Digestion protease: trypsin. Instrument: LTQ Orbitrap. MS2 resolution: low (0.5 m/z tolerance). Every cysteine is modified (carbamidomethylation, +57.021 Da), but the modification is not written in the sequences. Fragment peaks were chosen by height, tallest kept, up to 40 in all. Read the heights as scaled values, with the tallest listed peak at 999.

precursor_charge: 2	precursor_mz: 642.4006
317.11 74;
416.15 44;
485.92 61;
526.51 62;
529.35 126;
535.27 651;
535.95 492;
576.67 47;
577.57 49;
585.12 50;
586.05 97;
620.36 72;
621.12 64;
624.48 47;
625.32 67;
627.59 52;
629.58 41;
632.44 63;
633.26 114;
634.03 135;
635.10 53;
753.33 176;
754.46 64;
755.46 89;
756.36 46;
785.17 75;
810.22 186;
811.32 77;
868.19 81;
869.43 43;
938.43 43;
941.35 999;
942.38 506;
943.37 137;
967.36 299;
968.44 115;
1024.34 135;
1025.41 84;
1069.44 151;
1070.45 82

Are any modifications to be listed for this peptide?
Modifications to report: none.

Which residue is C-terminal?
Residue: leucine or isoleucine (L/I).

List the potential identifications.
TIKPSLDLVGKI
Confidence: almost certain, 99%

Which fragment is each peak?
{"y3+": 317.11, "y4+": 416.15, "y5+": 529.35, "y9+": 941.35, "y10+": 1069.44, "y10++": 535.27, "b7+": 755.46, "b8+": 868.19, "b9+": 967.36, "b10+": 1024.34, "parent-H2O++": 633.26, "parent-NH3++": 634.03, "b7+ iso1": 756.36, "y9+ iso1": 942.38, "b9+ iso1": 968.44, "b10+ iso1": 1025.41, "y10+ iso1": 1070.45}

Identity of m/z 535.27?
Identity of m/z 535.27: y10++ - the last 10 residues (KPSLDLVGKI), charge 2+.

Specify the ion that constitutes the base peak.
m/z 941.35, ion y9+, the last 9 residues (PSLDLVGKI), charge 1+.